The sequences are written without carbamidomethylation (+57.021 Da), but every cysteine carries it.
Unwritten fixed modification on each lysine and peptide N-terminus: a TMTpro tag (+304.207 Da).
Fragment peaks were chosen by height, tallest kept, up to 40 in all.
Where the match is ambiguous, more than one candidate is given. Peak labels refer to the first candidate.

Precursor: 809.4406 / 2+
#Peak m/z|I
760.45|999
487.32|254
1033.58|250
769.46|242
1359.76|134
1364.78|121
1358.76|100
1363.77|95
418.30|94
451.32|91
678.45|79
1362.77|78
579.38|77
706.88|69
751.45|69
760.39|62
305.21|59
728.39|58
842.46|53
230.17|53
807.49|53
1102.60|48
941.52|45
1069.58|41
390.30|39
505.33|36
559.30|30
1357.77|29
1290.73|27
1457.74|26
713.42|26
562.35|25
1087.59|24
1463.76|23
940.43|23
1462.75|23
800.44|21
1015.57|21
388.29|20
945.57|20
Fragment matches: 451.32: y1 | 579.38: y2 | 678.45: y3 | 807.49: y4 | 1033.58: y6 | 418.30: b1 | 940.43: b5 | 562.35: y2-NH3 | 1015.57: y6-H2O | 1102.60: y7-H3PO4 | 487.32: b2-H3PO4 | 713.42: b4-H3PO4 | 842.46: b5-H3PO4 | 941.52: b6-H3PO4 | 1069.58: b7-H3PO4 | 390.30: a1 | 760.45: precursor-H3PO4++ | 800.44: precursor-H2O++ | 305.21: whole tag
Peptide call: LS(+79.97)PEEVQK
Reliability: very high, 99%
Molecular formula: C56[13C]14H119N12[15N]4O24P; Theoretical neutral mass: 1616.8672 Da; Explained intensity: 63%; Cleavages seen: 6 of 7; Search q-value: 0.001; Observed mass: 1616.867 Da; Residues the ladder does not order: P3-E4

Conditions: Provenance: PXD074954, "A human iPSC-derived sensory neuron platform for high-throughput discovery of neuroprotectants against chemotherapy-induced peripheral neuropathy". Source organism: Homo sapiens. SDS lysis, reduction/alkylation, methanol/chloroform precipitation, Lys-C/trypsin digestion, Fe-NTA phosphopeptide enrichment, TMTpro 18plex labelling, high-pH reversed-phase fractionation into 24 fractions, LC-MS/MS on Orbitrap Ascend. Sample details: run type: fraction series; extract: Fe-NTA phosphopeptide enrichment; fraction: 4. Proteins were digested with trypsin. Note that the data were acquired on Orbitrap Ascend with HCD fragmentation.